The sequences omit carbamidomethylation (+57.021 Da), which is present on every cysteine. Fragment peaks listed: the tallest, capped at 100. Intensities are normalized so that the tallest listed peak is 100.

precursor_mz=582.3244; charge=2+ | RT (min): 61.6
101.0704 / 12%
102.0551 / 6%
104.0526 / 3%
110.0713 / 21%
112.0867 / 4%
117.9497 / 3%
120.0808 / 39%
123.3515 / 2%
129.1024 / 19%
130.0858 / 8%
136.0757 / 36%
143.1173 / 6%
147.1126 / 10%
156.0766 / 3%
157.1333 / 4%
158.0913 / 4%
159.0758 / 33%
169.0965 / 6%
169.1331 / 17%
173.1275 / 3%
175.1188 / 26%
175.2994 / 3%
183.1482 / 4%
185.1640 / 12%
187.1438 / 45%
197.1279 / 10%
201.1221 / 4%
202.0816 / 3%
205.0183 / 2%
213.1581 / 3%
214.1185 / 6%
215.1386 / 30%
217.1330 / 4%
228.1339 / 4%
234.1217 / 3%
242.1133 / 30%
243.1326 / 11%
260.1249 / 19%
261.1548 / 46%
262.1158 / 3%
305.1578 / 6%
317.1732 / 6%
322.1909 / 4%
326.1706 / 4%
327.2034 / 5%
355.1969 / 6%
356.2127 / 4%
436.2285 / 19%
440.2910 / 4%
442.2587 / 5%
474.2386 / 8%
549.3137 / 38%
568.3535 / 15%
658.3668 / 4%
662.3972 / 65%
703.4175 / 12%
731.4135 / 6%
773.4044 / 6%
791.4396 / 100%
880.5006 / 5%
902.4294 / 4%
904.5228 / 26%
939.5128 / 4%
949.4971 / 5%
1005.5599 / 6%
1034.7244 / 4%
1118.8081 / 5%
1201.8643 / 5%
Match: SATLELINFR [0.99]
Calculated mass: 1162.6346 Da
Error: -0.3 ppm
Intensity explained: 60%
Bond coverage: 8 of 9
Fragment assignments:
- 791.44: y6
- 662.40: y5
- 187.14: internal-TL-CO
- 120.08: Imm-F
- 549.31: y4
- 159.08: b2
- 215.14: internal-TL
- 242.11: b3-H2O
- 904.52: y7
- 175.12: y1
- 436.23: y3
- 260.12: b3
- 243.13: internal-LE
- 197.13: internal-TL-H2O
- 102.06: Imm-E
- 355.20: b4-H2O
- 305.16: y2-NH3
- 228.13: internal-IN
- 322.19: y2
- 112.09: Imm-R-NH3
- 158.09: y1-NH3
- 262.12: internal-NF
- 234.12: internal-NF-CO
Probably co-isolated: RVALQYIEDALNQGR [z=3] - y4 474.24, b5 568.35, b6 731.41, y8 902.43

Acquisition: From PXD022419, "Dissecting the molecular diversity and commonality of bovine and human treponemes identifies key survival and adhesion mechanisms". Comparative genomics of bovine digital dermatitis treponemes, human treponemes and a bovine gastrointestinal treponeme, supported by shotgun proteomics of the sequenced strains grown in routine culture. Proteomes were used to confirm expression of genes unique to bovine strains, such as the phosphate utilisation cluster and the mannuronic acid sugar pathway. Peptides were generated by digestion with trypsin. Instrument = Q Exactive.